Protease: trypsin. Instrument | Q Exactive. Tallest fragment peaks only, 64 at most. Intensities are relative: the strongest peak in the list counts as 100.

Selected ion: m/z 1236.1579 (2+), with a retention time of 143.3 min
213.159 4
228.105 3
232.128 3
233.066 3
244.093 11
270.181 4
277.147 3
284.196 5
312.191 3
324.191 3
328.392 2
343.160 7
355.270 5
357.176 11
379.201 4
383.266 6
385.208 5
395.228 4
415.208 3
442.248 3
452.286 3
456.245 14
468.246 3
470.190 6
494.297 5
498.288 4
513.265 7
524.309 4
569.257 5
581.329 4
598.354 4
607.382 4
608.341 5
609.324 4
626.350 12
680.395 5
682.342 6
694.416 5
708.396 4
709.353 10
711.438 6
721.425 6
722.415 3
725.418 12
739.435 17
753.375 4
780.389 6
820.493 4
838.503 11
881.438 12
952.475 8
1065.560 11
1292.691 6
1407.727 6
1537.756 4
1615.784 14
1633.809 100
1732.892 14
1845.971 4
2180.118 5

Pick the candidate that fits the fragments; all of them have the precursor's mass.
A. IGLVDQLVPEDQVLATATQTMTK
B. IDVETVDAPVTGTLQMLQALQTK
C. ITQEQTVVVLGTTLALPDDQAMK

Candidate A. Matched b and y fragment ions: 16 for A, 0 for B and 0 for C.

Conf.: near certain, 99%
Interpreted peaks: 213.159 -> internal-LV; 244.093 -> internal-DQ; 270.181 -> internal-GLV; 284.196 -> b3; 343.160 -> internal-VDQ; 355.270 -> a4; 357.176 -> internal-DQL; 379.201 -> y3; 383.266 -> b4; 385.208 -> internal-GLVD; 456.245 -> internal-LVDQ; 470.190 -> internal-PEDQ; 498.288 -> b5; 569.257 -> internal-PEDQV; 598.354 -> a6; 608.341 -> b6-H2O; 609.324 -> b6-NH3; 626.350 -> b6; 682.342 -> internal-PEDQVL; 709.353 -> y6; 711.438 -> a7; 721.425 -> b7-H2O; 722.415 -> b7-NH3; 739.435 -> b7; 780.389 -> y7; 820.493 -> b8-H2O; 838.503 -> b8; 881.438 -> y8; 952.475 -> y9; 1065.560 -> y10; 1292.691 -> y12; 1615.784 -> y15-H2O; 1633.809 -> y15; 1732.892 -> y16; 1845.971 -> y17